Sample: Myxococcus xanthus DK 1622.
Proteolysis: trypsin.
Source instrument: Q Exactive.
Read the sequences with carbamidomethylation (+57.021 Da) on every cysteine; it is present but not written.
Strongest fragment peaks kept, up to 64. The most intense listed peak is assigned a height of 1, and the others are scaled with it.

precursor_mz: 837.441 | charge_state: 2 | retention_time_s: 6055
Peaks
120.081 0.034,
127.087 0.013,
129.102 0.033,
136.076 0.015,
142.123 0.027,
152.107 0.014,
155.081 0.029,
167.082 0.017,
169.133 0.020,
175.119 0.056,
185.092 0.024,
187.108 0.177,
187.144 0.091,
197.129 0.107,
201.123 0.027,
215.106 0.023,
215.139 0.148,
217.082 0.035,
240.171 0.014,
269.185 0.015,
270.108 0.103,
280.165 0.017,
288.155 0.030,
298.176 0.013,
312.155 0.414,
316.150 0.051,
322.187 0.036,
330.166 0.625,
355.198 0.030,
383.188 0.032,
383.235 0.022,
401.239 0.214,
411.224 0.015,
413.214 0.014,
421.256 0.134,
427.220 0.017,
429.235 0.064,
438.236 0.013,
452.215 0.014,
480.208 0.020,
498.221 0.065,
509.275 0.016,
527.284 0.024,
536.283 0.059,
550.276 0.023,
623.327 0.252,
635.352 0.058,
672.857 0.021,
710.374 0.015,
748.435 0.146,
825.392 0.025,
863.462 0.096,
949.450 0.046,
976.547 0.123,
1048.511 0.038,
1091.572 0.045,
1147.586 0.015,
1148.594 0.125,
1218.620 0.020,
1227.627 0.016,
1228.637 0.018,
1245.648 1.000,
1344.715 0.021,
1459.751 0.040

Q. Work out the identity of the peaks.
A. y1 +R 175.119 | y2 +F 322.187 | y3 +V 421.256 | y4 +D 536.283 | y5 +V 635.352 | y6 +L 748.435 | y7 +D 863.462 | y8 +L 976.547 | y9 +D 1091.572 | y10 +G 1148.594 | y11 +P 1245.648 | y11 2+ 623.327 | y12 +V 1344.715 | y12 2+ 672.857 | y13 +D 1459.751 | b2 +LT 215.139 | b3 +D 330.166 | b4 +V 429.235 | y11-H2O 1227.627 | b2-H2O 197.129 | b3-H2O 312.155 | b4-H2O 411.224 | a2 187.144 | a4 401.239 | internal PG-CO 127.087 | internal PG 155.081 | internal TD 217.082 | internal PGD 270.108 | internal TDV 316.150 | internal PGDLD 498.221 | imm. F 120.081 | y11-H2O 13C 1228.637

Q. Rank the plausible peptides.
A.
1. LTDVPGDLDLVDVFR (0.99)